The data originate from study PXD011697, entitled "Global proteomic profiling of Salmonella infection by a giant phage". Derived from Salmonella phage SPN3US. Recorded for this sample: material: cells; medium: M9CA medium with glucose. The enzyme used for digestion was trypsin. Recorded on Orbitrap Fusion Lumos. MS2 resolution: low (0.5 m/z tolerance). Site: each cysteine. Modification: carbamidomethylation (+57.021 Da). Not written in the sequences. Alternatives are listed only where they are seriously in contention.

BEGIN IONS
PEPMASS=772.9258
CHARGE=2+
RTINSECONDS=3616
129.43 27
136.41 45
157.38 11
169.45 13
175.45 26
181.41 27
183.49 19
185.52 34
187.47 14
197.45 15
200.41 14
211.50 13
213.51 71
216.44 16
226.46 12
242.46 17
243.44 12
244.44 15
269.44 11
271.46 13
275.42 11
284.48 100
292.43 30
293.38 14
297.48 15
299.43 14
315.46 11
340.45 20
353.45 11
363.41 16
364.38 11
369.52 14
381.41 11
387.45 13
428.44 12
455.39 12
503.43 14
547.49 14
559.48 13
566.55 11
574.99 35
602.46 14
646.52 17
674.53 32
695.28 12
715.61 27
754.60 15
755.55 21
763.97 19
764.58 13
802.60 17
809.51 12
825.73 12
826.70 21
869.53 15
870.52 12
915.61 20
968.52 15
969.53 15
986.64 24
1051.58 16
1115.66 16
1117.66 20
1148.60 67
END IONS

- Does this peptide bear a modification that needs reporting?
  Negative.

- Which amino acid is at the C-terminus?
  Arginine, i.e. R.

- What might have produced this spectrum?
  1) GVSALMALKPETATR - 99%

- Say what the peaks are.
  674.53: y6; 175.45: y1; 986.64: y9; 915.61: y8; 1117.66: y10; 763.97: precursor-H2O^2; 802.60: y7; 968.52: b10; 244.44: b3; 428.44: b5; 695.28: y13^2; 315.46: b4

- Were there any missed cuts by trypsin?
  None present.

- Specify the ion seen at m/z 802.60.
  m/z 802.60 is y7: the last 7 residues (KPETATR), charge 1+.